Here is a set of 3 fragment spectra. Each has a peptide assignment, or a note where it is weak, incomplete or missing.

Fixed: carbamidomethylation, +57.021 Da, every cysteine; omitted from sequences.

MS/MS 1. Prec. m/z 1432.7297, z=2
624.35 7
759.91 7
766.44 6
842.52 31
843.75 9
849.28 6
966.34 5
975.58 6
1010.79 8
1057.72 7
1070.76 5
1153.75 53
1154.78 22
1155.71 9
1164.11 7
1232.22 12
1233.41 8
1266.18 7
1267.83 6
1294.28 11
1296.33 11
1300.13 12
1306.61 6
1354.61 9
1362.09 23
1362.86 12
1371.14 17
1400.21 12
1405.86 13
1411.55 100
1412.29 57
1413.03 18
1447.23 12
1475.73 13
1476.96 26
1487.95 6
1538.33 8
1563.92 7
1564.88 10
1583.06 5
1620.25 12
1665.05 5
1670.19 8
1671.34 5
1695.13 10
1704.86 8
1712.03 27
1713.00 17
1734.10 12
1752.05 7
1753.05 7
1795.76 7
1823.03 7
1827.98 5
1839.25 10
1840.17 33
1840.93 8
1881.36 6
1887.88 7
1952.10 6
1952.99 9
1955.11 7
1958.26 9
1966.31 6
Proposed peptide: [Carbamyl]-VIFHPEFLSSTSPLLPVDYEEFVR
Reliability: 80%
Runners-up: none
Fragment matches:
624.35 7 ?
759.91 7 ?
766.44 6 b6+
842.52 31 y6+
843.75 9 ?
849.28 6 ?
966.34 5 ?
975.58 6 ?
1010.79 8 ?
1057.72 7 ?
1070.76 5 ?
1153.75 53 y9+
1154.78 22 y9+ 13C
1155.71 9 ?
1164.11 7 ?
1232.22 12 ?
1233.41 8 ?
1266.18 7 ?
1267.83 6 ?
1294.28 11 ?
1296.33 11 b22++ or y22-H2O++
1300.13 12 ?
1306.61 6 ?
1354.61 9 ?
1362.09 23 y23++
1362.86 12 ?
1371.14 17 ?
1400.21 12 ?
1405.86 13 ?
1411.55 100 ?
1412.29 57 ?
1413.03 18 ?
1447.23 12 ?
1475.73 13 ?
1476.96 26 y12+
1487.95 6 ?
1538.33 8 ?
1563.92 7 y13+
1564.88 10 ?
1583.06 5 ?
1620.25 12 ?
1665.05 5 y14+
1670.19 8 ?
1671.34 5 ?
1695.13 10 ?
1704.86 8 ?
1712.03 27 b15+
1713.00 17 b15+ 13C
1734.10 12 y15-H2O+
1752.05 7 y15+
1753.05 7 y15+ 13C
1795.76 7 ?
1823.03 7 ?
1827.98 5 ?
1839.25 10 y16+
1840.17 33 ?
1840.93 8 ?
1881.36 6 ?
1887.88 7 ?
1952.10 6 y17+
1952.99 9 ?
1955.11 7 ?
1958.26 9 ?
1966.31 6 ?

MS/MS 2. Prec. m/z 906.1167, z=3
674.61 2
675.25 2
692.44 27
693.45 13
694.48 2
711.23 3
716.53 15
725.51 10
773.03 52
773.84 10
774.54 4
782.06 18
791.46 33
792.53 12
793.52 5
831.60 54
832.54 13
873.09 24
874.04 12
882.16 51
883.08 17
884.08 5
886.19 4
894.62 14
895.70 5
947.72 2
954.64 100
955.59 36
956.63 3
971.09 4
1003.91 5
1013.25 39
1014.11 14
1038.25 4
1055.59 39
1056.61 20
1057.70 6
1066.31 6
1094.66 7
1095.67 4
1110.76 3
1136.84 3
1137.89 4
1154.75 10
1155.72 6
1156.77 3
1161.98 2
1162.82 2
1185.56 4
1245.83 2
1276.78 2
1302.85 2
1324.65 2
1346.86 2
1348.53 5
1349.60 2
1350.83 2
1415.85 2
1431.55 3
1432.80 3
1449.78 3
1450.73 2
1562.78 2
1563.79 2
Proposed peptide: unknown

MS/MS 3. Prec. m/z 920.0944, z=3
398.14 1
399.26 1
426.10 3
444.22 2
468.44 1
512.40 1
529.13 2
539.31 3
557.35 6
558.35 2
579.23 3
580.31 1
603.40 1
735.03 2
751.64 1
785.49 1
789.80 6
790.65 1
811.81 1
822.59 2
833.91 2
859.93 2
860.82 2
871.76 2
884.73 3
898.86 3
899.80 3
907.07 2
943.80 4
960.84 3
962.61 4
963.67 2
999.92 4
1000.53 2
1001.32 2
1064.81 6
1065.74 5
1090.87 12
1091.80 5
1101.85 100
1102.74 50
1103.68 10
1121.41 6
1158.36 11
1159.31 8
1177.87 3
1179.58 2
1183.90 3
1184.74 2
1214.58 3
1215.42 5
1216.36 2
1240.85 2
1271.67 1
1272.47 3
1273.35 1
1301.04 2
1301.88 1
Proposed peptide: ASGDLIPWTVSEQFQDPDFGGLSGGR plus a sodium ion in place of a proton (+21.982 Da), site not determined
Reliability: 40%
Runners-up: none
Fragment matches:
398.14 1 ?
399.26 1 ?
426.10 3 b5-H2O+
444.22 2 ?
468.44 1 ?
512.40 1 ?
529.13 2 ?
539.31 3 b6-H2O+
557.35 6 b6+
558.35 2 b6+ 13C
579.23 3 ?
580.31 1 ?
603.40 1 ?
735.03 2 ?
751.64 1 ?
785.49 1 ?
789.80 6 ?
790.65 1 ?
811.81 1 ?
822.59 2 ?
833.91 2 ?
859.93 2 y16++
860.82 2 ?
871.76 2 ?
884.73 3 ?
898.86 3 b16++
899.80 3 ?
907.07 2 ?
943.80 4 ?
960.84 3 ?
962.61 4 y10+
963.67 2 y10+ 13C
999.92 4 ?
1000.53 2 ?
1001.32 2 ?
1064.81 6 ?
1065.74 5 ?
1090.87 12 ?
1091.80 5 ?
1101.85 100 y20++
1102.74 50 ?
1103.68 10 ?
1121.41 6 ?
1158.36 11 y21++
1159.31 8 ?
1177.87 3 ?
1179.58 2 ?
1183.90 3 ?
1184.74 2 ?
1214.58 3 y22++
1215.42 5 ?
1216.36 2 ?
1240.85 2 ?
1271.67 1 ?
1272.47 3 ?
1273.35 1 ?
1301.04 2 ?
1301.88 1 ?

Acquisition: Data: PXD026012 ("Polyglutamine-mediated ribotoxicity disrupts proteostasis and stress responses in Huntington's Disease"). Species listed for the study: Homo sapiens and Mus musculus. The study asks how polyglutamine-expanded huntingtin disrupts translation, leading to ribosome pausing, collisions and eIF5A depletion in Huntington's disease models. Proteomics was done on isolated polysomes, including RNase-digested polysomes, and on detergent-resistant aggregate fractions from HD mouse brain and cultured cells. Digestion was done with trypsin. MS2 resolution: low (0.5 m/z tolerance).